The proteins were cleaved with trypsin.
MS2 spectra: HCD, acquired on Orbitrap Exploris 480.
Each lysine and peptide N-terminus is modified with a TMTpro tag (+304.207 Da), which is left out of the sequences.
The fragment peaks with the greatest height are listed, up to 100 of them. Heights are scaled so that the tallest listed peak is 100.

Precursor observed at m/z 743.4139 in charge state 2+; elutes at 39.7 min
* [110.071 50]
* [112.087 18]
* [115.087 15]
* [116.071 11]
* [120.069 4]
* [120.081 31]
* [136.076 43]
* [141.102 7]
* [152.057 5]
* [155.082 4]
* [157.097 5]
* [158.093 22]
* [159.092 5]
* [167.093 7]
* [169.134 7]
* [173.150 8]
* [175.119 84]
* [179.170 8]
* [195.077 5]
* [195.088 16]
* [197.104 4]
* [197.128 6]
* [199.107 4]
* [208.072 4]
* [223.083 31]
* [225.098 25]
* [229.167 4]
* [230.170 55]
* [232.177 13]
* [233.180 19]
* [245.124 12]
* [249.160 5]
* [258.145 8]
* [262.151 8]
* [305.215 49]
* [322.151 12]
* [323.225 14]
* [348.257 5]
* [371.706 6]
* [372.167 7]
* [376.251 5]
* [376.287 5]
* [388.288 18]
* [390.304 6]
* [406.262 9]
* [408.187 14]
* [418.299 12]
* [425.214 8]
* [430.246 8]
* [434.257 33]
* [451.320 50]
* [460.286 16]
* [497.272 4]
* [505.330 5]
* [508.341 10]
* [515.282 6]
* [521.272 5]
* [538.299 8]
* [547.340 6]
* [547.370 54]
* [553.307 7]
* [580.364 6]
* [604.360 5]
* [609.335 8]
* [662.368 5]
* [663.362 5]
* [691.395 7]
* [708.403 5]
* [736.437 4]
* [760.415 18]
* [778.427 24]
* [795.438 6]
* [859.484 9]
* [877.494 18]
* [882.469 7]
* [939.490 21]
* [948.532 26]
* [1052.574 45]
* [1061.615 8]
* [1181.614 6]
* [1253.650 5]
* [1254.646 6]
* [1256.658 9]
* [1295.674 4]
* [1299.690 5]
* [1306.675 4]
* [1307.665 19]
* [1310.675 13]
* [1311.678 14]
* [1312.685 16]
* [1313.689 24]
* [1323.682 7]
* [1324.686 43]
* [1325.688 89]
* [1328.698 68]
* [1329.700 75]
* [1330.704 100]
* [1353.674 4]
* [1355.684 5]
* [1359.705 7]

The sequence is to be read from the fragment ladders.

The 2+ precursor ion, m/z 743.4139, has neutral mass 1484.813 Da.

Start at 19.018 (water plus a proton) and follow the y series from the C-terminus:
y1 175.119: +156.101 = R
y2 262.151: +87.032 = S
y3 425.214: +163.063 = Y
y4 538.299: +113.085 = L/I
y5 609.335: +71.036 = A
y6 708.403: +99.068 = V
y7 795.438: +87.035 = S
y8 882.469: +87.031 = S
y9 939.490: +57.021 = G
y10 1052.574: +113.084 = L/I
From the final y ion to the whole peptide (MH+): 433.25 = E with the terminal +304.21

With a proton (1.007) as the starting point, the b ladder from the N-terminus reads:
b1 434.257: +433.250 = E with the terminal +304.21
b2 547.340: +113.083 = L/I
b3 604.360: +57.020 = G
b4 691.395: +87.035 = S
b5 778.427: +87.032 = S
b6 877.494: +99.067 = V
b7 948.532: +71.038 = A
b8 1061.615: +113.083 = L/I
From the final b ion to the full peptide (MH+, water subtracted): 406.19 = an open gap

ELGSSVALYSR, calculated mass 1484.816 Da, is the peptide that was matched. The ladders do not distinguish L from I.

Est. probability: 0.99
Labelled peaks: y(1) 175.119, intact tag 305.215, y(10) 1052.574, imm. Y 136.076, b(1) 434.257, b(7) 948.532, b(5) 778.427, y(1)-17 158.093, y(9) 939.490, b(5)-18 760.415, b(6) 877.494, imm. R-17 112.087, y(3)-17 408.187, y(2)-17 245.124, a(1) 406.262, b(6)-18 859.484, y(2) 262.151, y(4) 538.299, b(8) 1061.615, y(5) 609.335, y(3) 425.214, internal-LGS 258.145, y(8) 882.469, b(4) 691.395, y(7) 795.438, b(2) 547.340, y(6) 708.403, y(4)-17 521.272, b(3) 604.360